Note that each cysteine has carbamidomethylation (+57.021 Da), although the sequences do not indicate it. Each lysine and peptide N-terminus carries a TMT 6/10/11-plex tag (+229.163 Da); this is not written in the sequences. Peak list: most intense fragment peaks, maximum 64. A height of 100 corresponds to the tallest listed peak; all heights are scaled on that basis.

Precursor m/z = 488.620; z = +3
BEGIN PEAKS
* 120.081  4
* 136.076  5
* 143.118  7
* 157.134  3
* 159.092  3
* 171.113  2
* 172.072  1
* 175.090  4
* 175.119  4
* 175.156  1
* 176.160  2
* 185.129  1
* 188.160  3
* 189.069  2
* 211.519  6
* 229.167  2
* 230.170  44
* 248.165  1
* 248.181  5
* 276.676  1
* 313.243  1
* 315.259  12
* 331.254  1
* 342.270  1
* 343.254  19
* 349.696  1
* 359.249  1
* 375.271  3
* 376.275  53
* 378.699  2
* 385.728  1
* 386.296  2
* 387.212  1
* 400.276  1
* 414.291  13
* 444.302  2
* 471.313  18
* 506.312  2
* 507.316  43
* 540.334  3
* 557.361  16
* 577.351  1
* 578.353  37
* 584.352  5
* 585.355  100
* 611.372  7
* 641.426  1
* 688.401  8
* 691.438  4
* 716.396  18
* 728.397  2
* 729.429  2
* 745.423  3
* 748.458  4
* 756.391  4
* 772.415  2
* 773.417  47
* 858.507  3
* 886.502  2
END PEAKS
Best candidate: IAGNMGLAMK
Reliability: very strong
Elemental formula: C58[13C]8H116N14[15N]2O16S2
Bond coverage: 9 of 9
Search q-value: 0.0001
Order not shown by the fragments: none
Identified fragments:
BEGIN PEAKS
* 120.081  4 <unassigned>
* 136.076  5 <unassigned>
* 143.118  7 <GL-CO internal>
* 157.134  3 <LA-CO internal>
* 159.092  3 <unassigned>
* 171.113  2 <GL internal>
* 172.072  1 <GN internal>
* 175.090  4 <unassigned>
* 175.119  4 <unassigned>
* 175.156  1 <unassigned>
* 176.160  2 <unassigned>
* 185.129  1 <LA internal>
* 188.160  3 <unassigned>
* 189.069  2 <MG internal>
* 211.519  6 <unassigned>
* 229.167  2 <unassigned>
* 230.170  44 <intact tag>
* 248.165  1 <unassigned>
* 248.181  5 <unassigned>
* 276.676  1 <unassigned>
* 313.243  1 <unassigned>
* 315.259  12 <a1>
* 331.254  1 <unassigned>
* 342.270  1 <unassigned>
* 343.254  19 <b1>
* 349.696  1 <unassigned>
* 359.249  1 <y1-NH3>
* 375.271  3 <unassigned>
* 376.275  53 <y1>
* 378.699  2 <unassigned>
* 385.728  1 <unassigned>
* 386.296  2 <a2>
* 387.212  1 <unassigned>
* 400.276  1 <unassigned>
* 414.291  13 <b2>
* 444.302  2 <unassigned>
* 471.313  18 <b3>
* 506.312  2 <unassigned>
* 507.316  43 <y2>
* 540.334  3 <unassigned>
* 557.361  16 <a4>
* 577.351  1 <unassigned>
* 578.353  37 <y3>
* 584.352  5 <unassigned>
* 585.355  100 <b4>
* 611.372  7 <unassigned>
* 641.426  1 <unassigned>
* 688.401  8 <a5>
* 691.438  4 <y4>
* 716.396  18 <b5>
* 728.397  2 <unassigned>
* 729.429  2 <unassigned>
* 745.423  3 <a6>
* 748.458  4 <y5>
* 756.391  4 <b6-NH3>
* 772.415  2 <unassigned>
* 773.417  47 <b6>
* 858.507  3 <a7>
* 886.502  2 <b7>
END PEAKS

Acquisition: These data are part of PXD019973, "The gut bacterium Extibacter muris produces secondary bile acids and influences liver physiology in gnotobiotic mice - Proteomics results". Source species: Mus musculus. Recorded for this sample: material: liver. Proteolysis was carried out with trypsin. Source instrument: Q Exactive HF.